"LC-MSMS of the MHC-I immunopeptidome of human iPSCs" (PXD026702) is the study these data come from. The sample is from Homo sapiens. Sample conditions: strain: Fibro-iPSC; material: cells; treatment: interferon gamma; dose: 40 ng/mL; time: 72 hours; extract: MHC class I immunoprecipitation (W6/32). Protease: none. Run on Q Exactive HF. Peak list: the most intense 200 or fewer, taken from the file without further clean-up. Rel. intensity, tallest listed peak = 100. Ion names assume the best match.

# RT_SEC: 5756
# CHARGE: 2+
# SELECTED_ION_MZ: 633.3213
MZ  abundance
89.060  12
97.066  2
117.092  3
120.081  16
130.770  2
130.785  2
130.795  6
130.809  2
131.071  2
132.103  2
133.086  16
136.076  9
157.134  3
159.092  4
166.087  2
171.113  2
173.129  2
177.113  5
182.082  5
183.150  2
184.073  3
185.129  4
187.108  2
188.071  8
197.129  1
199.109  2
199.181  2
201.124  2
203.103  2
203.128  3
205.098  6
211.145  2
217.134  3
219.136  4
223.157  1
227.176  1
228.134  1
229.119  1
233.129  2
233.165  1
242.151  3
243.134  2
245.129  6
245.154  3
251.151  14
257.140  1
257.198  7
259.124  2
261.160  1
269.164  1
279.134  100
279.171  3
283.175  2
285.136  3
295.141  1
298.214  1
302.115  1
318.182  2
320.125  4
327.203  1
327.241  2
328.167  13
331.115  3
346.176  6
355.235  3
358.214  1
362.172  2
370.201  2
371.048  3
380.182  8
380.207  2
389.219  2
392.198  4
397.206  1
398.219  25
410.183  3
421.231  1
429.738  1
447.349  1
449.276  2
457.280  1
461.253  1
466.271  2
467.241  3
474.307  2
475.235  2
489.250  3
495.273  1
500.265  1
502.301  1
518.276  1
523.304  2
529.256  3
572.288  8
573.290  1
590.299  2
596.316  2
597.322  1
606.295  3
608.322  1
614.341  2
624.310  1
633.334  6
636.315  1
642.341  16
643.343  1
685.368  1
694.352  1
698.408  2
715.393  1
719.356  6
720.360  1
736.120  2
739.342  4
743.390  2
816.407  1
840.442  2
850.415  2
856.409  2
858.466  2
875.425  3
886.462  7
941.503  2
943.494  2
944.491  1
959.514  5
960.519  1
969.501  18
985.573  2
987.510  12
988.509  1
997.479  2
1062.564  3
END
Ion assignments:
  182.082 y1 +Y
  279.134 y2 +P
  380.182 y3 +T
  624.310 y5 +PF
  251.151 b2 +IH
  398.219 b3 +F
  495.273 b4 +P
  642.341 b5 +F
  370.201 b6^2+ +P
  886.462 b7 +F
  987.510 b8 +T
  362.172 y3-H2O
  606.295 y5-H2O
  850.415 y7-H2O
  997.479 y8-H2O
  380.207 b3-H2O
  969.501 b8-H2O
  223.157 a2
  614.341 a5
  858.466 a7
  959.514 a8
  171.113 internal-TP-CO
  199.109 internal-TP
  217.134 internal-FP-CO
  245.129 internal-FP
  257.140 internal-HF-CO
  285.136 internal-HF
  328.167 internal-PFT-H2O
  346.176 internal-PFT
  392.198 internal-FPF
  489.250 internal-FPFP
  529.256 internal-HFPF
  590.299 internal-PFPFT
  120.081 imm F
  136.076 imm Y
  643.343 b5 isotope
  960.519 a8 isotope
  988.509 b8 isotope
Candidate: IHFPFPFTPY
Match confidence: very strong, 99%
Other contenders: -
Mods: none
Backbone bonds with an ion: 8 of 9
Residues the ladder does not order: I1-H2